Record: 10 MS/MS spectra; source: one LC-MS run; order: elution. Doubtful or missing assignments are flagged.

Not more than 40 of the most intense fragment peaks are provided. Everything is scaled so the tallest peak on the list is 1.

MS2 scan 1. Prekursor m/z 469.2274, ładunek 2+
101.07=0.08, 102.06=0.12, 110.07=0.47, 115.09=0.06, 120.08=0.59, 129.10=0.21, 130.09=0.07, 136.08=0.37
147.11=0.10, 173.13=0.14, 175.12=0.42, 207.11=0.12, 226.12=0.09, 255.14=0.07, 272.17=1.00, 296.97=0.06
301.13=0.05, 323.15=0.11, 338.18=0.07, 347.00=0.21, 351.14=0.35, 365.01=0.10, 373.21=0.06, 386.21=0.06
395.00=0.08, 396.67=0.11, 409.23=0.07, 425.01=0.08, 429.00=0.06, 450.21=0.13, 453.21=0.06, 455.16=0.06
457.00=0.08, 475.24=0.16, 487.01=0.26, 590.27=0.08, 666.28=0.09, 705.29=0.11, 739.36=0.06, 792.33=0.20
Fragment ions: y1 +R (175.12) | y2 +P (272.17) | b3 +[Formyl]-NAH (351.14) | b4 +V (450.21) | b6 +TD (666.28) | y2-NH3 (255.14) | a3 (323.15) | internal HVT (338.18) | internal HVTD (453.21) | immonium H (110.07)
Matches:
#1 [Formyl]-NAHVTDPR (more likely than not)

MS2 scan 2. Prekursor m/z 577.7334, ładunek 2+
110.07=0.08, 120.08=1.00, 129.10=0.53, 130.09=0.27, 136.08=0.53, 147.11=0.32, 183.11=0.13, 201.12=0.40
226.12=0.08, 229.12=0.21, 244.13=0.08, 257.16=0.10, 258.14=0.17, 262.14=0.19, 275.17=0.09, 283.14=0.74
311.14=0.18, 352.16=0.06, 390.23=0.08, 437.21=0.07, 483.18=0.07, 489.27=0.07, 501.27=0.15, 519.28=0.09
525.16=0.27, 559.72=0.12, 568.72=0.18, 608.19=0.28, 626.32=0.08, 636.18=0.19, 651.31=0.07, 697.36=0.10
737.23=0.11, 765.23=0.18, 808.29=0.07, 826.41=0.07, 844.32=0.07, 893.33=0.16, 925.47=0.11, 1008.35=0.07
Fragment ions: y1 +K (147.11) | y2 +D (262.14) | y3 +K (390.23) | y4 +E (519.28) | y7 +GDE[Cation:Al] (844.32) | b2 +FY (311.14) | b4 +GD (483.18) | b6 +E[Cation:Al]E (765.23) | b7 +K (893.33) | b8 +D (1008.35) | y1-H2O (129.10) | y1-NH3 (130.09) | y2-H2O (244.13) | y4-H2O (501.27) | a2 (283.14) | a6 (737.23) | p-H2O(2+) (568.72) | internal EK (258.14) | immonium F (120.08) | immonium Y (136.08)
Matches:
#1 FYGDEEKDK with an aluminium ion in place of three protons (+23.958 Da) (unlocalised) (highly likely)
Protein: Calreticulin (CALR, P27797)
Taxon: Homo sapiens

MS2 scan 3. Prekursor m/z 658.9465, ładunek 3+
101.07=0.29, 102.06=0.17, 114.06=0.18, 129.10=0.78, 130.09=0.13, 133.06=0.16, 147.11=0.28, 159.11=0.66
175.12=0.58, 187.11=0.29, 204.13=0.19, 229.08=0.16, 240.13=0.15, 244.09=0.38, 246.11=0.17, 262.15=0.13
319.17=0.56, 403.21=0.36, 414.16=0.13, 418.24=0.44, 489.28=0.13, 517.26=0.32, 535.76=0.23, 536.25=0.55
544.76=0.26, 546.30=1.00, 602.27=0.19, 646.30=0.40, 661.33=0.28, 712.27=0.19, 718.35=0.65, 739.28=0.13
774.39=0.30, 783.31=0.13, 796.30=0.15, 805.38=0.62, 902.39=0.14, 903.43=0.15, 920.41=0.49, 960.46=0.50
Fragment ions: y1 +R (175.12) | y2 +S (262.15) | y3 +G (319.17) | y4 +V (418.24) | y5 +A (489.28) | y6 +G (546.30) | y7 +D (661.33) | y8 +G (718.35) | y9 +S (805.38) | y10 +D (920.41) | b2 +SV (187.11) | b7 (712.27) | b8 +A (783.31) | y10-H2O (902.39) | a2 (159.11) | internal QD (244.09) | immonium Q (101.07)
Matches:
#1 SVSTPSEAGSQDSGDGAVGSR plus an aluminium ion in place of three protons (+23.958 Da), site not determined (highly likely)
Protein: Cytoplasmic dynein 1 intermediate chain 2 (DYNC1I2, Q13409)
Taxon: Homo sapiens

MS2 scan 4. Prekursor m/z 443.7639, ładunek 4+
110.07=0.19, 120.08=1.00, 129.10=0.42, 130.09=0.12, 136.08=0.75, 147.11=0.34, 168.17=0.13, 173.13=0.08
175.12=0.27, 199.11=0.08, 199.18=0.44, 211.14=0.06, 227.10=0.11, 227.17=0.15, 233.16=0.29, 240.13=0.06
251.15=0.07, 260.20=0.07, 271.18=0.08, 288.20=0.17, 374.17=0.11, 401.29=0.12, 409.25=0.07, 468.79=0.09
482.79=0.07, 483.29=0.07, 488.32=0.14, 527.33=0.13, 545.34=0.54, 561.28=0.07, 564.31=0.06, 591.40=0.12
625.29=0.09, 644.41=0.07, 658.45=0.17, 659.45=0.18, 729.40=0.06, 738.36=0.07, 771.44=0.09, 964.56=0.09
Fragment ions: y1 +R (175.12) | y2 +L (288.20) | y3 +I (401.29) | y4 +S (488.32) | y5 +G (545.34) | y6 +V (644.41) | b5 (591.40) | b7(2+) +PE (409.25) | b8 +F (964.56) | b8(2+) (482.79) | b9(2+) +Y (564.31) | y2-NH3 (271.18) | y5-H2O (527.33) | b2-NH3 (211.14) | internal PE-CO (199.11) | internal IL-CO (199.18) | internal PE (227.10) | internal IL (227.17) | internal LH (251.15) | internal PEF (374.17) | immonium H (110.07) | immonium F (120.08) | immonium Y (136.08) | b8(2+)+i (483.29)
Matches:
#1 KVLHIPEFYVGSILR as its M+1 isotope (almost certain)
Protein: Large ribosomal subunit protein bL19m (MRPL19, P49406)
Taxon: Homo sapiens

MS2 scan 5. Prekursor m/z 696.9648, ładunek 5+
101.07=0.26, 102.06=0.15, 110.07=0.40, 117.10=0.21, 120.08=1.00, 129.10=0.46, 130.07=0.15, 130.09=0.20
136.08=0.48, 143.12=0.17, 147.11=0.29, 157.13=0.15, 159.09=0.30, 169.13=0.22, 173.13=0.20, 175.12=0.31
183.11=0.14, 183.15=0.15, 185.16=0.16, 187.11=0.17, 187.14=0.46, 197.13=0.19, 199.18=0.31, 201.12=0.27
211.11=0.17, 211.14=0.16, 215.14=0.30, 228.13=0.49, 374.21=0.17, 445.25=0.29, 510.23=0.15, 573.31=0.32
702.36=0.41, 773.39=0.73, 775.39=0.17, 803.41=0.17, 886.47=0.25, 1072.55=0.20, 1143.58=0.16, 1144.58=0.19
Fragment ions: y1 +R (175.12) | y3 +AQ (374.21) | y4 +A (445.25) | y5 +Q (573.31) | y6 +E (702.36) | y7 +A (773.39) | y8 +L (886.47) | y9 +W (1072.55) | y10 +A (1143.58) | b2 +VQ (228.13) | b22(3+) (803.41) | y14-H2O(2+) (775.39) | b2-NH3 (211.11) | internal PV-CO (169.13) | internal IP-CO (183.15) | internal SV (187.11) | internal PV (197.13) | internal IP (211.14) | immonium Q (101.07) | immonium E (102.06) | immonium H (110.07) | immonium F (120.08) | immonium W (159.09) | y10+i (1144.58)
Matches:
#1 VQVQDHLFLIPVPHSSDTHSVAWLAEQAAQR as its M+1 isotope (highly likely)
Protein: Tonsoku-like protein (TONSL, Q96HA7)
Taxon: Homo sapiens

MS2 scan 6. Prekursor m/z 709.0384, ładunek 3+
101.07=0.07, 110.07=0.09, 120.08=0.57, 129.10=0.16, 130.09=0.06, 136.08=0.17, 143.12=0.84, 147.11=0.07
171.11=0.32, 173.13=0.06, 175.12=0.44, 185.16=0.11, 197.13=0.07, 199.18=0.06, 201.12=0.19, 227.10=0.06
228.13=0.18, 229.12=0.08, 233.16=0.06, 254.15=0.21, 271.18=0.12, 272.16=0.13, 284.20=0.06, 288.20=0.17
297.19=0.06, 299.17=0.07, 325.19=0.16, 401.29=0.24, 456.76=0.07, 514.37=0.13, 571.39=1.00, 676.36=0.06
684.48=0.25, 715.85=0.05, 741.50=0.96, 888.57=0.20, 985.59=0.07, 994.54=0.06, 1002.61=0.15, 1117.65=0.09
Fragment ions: y1 +R (175.12) | y2 +L (288.20) | y3 +L (401.29) | y4 +L (514.37) | y5 +G (571.39) | y6 +L (684.48) | y7 +G (741.50) | y8 +F (888.57) | y9 +N (1002.61) | b2 +GL (171.11) | b3 +T (272.16) | y2-NH3 (271.18) | y9-NH3 (985.59) | b3-H2O (254.15) | b4-H2O (325.19) | a2 (143.12) | internal AGV (228.13) | internal LGL (284.20) | immonium F (120.08)
Matches:
#1 GLTAVSNNAGVDNFGLGLLLR, carrying an aluminium ion in place of three protons (+23.958 Da) at an undetermined site (highly likely)
Protein: Succinyl-CoA:3-ketoacid coenzyme A transferase 1, mitochondrial (OXCT1, P55809)
Taxon: Homo sapiens

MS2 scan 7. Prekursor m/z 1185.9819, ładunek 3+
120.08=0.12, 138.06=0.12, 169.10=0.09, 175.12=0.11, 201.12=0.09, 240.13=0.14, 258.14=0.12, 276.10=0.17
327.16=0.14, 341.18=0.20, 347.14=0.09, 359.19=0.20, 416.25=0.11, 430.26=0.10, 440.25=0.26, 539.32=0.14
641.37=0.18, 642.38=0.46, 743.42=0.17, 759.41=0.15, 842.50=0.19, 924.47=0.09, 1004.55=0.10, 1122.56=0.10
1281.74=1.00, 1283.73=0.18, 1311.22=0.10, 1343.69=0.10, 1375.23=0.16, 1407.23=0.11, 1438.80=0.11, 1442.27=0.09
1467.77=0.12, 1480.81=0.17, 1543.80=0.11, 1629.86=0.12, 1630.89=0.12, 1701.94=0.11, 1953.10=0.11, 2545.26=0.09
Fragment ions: y6 (642.38) | y7 +T (743.42) | y8 +V (842.50) | y13 (1281.74) | y13(2+) (641.37) | b15(2+) (759.41) | b16 +L (1630.89) | b17 +A (1701.94) | b30(2+) (1407.23) | y31-H2O(2+) (1442.27) | internal PA (169.10) | internal SL (201.12) | internal PAA (240.13) | internal GAM[Oxidation] (276.10) | internal PAAS (327.16) | internal AGAM[Oxidation] (347.14) | internal PAASL (440.25) | internal PAASLV (539.32)
Matches:
#1 LLLADEN[Deamidated]GHVGGLNLLAAGAM[Oxidation]AGVPAASLVTPADVIK (about even)

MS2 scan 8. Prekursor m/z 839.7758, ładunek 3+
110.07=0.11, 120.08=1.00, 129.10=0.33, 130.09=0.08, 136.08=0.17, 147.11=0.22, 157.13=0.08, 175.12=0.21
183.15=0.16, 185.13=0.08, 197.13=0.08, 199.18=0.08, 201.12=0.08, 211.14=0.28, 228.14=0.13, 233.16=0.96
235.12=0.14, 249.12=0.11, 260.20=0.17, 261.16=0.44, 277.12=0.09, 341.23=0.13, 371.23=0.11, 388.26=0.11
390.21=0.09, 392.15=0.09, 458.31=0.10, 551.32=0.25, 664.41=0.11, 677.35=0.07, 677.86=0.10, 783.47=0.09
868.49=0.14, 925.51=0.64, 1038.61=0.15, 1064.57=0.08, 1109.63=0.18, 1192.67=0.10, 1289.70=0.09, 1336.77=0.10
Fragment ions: y1 +K (147.11) | y2 +L (260.20) | y3 +Q (388.26) | y4 +Y (551.32) | y5 +L (664.41) | y7 +GF (868.49) | y8 +G (925.51) | y9 +L (1038.61) | y10 +A (1109.63) | b2 +LF (261.16) | b3 +E (390.21) | y1-H2O (129.10) | y1-NH3 (130.09) | y3-NH3 (371.23) | y11-CH4SO (1192.67) | a2 (233.16) | internal AL-CO (157.13) | internal AL (185.13) | internal LN (228.14) | internal FE-CO (249.12) | internal FE (277.12) | internal FED (392.15) | immonium F (120.08) | immonium Y (136.08)
Matches:
#1 LFEDATDKLNLM[Oxidation]ALGGFLYQLK as its M+1 isotope (more likely than not)
#2 LFEDATDKLN[Deamidated]LM[Oxidation]ALGGFLYQLK (less likely)
The 1 Da shift has two readings: isotope or deamidation.
Protein: Brefeldin A-inhibited guanine nucleotide-exchange protein 3 (ARFGEF3, Q5TH69)
Taxon: Homo sapiens

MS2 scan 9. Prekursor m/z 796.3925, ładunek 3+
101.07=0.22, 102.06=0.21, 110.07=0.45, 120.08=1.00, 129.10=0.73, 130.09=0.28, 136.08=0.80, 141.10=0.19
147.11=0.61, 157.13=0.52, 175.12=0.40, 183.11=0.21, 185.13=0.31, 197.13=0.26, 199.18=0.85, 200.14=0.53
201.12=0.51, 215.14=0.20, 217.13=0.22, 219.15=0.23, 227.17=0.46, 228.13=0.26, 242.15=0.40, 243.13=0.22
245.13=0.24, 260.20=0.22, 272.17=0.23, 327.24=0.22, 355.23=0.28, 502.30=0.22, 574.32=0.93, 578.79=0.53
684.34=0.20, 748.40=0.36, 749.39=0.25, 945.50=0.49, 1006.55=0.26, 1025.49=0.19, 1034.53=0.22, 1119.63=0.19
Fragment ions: y1 +K (147.11) | b2 +LT (215.14) | b10(2+) (578.79) | y1-H2O (129.10) | y1-NH3 (130.09) | b2-H2O (197.13) | b6-NH3 (684.34) | immonium Q (101.07) | immonium E (102.06)
Matches:
#1 LTRWGSQGNRTPSPNSNEQQK as its M+2 isotope (less likely)
#2 ELAEQLFKN[Deamidated]ENPNPHMAFQK as its M+1 isotope (less likely)
#3 ELAEQLFKNENPNPHMAFQK as its M+2 isotope (less likely)
#4 ELAEQLFKNENPN[Deamidated]PHMAFQK as its M+1 isotope (less likely)

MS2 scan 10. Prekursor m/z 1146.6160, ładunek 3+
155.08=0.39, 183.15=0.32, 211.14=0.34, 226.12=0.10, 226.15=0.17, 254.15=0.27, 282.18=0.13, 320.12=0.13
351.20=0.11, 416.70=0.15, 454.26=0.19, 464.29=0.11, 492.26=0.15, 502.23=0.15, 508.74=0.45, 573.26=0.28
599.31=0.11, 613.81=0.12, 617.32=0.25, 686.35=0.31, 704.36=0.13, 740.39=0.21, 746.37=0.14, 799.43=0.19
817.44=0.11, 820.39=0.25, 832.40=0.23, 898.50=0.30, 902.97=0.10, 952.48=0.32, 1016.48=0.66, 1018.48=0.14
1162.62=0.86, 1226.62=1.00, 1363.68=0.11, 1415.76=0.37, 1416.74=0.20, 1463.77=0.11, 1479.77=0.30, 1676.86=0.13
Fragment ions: y4 (492.26) | y7 +PQD (832.40) | y7(2+) (416.70) | y9 +PS (1016.48) | y9(2+) (508.74) | y11 +PL (1226.62) | y11(2+) (613.81) | y14 +PGV (1479.77) | y14(2+) (740.39) | b7 (704.36) | b8 +L (817.44) | y9-CH4SO (952.48) | y11-CH4SO (1162.62) | y14-CH4SO (1415.76) | b5-H2O (502.23) | b6-H2O (573.26) | b7-H2O (686.35) | b8-H2O (799.43) | b28-H2O(2+) (1463.77) | internal PG (155.08) | internal PL-CO (183.15) | internal PL (211.14) | internal PQ (226.12) | internal PGV (254.15) | internal PLA (282.18) | internal FGD (320.12) | internal PGVP (351.20) | internal PLDK (454.26) | internal PGVPL (464.29) | internal PLDKY (617.32)
Matches:
#1 SIFGDALLIEPLDKYPLAPGVPLPSPQDLM[Oxidation]GR as its M+2 isotope (about even)

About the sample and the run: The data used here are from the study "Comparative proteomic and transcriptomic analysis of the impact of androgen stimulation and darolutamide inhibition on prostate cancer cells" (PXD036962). The sample was sourced from Homo sapiens. Androgen-sensitive VCaP prostate cancer cells were stimulated with the synthetic androgen R1881 and treated with the AR antagonist darolutamide, and profiled by label-free proteomics at two time points. The study compares protein responses with transcript responses to androgen stimulation and AR inhibition. Sample details: strain: VCaP; material: prostate cancer cell line. Protein cleavage by trypsin. The spectra come from Q Exactive Plus, and fragmentation was by HCD.